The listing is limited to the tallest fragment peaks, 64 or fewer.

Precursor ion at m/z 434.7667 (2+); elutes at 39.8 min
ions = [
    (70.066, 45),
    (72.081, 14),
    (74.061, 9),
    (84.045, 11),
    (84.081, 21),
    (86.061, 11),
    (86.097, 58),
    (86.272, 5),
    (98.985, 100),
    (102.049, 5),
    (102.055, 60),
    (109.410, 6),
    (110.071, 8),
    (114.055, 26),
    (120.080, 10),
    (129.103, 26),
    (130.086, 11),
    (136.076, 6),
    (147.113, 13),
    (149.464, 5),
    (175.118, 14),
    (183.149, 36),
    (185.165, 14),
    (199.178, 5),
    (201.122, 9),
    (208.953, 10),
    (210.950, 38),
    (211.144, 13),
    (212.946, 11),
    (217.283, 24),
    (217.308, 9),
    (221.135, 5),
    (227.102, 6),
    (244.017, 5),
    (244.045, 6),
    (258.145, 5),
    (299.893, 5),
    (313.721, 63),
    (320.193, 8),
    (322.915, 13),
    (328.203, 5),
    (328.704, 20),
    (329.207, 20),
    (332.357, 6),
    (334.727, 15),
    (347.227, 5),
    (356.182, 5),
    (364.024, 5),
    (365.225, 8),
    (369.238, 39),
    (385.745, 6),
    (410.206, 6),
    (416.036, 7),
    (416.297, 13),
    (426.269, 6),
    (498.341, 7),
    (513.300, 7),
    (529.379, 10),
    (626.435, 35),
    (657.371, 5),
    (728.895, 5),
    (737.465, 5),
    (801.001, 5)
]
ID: [+42.0106]-AEPLLRK (confidence 98%)
Elemental formula: C39H69N11O11; Precursor mass error: +1.2 ppm; Matched intensity: 45%; Protein: Rho GTPase-activating protein SYDE1 (Syde1, Q9DBZ9); Observed mass: 867.519 Da; Stretches of unproven order: L5-R6
Fragment ions:
313.721  y5++
102.055  Imm-E
86.097  Imm-L/I
70.066  Imm-P
369.238  y6-H2O++
626.435  y5
114.055  b1
129.103  y1-H2O
84.081  Imm-K-NH3
416.297  y3
147.113  y1
86.061  a1
130.086  y1-NH3
84.045  Imm-E-H2O
529.379  y4
737.465  y6-H2O

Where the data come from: The biological source of the sample is Mus musculus. Experimental condition: strain: NRAS-mutated mouse melanoma cells; material: cultured melanoma cells; medium: HAM F-12 with 10% fetal bovine serum; extract: anti-ARAF immunoprecipitation, on-bead tryptic digest. Digestion of the proteins employed trypsin. The mass spectrometer used was Q Exactive HF-X, with HCD as the fragmentation method.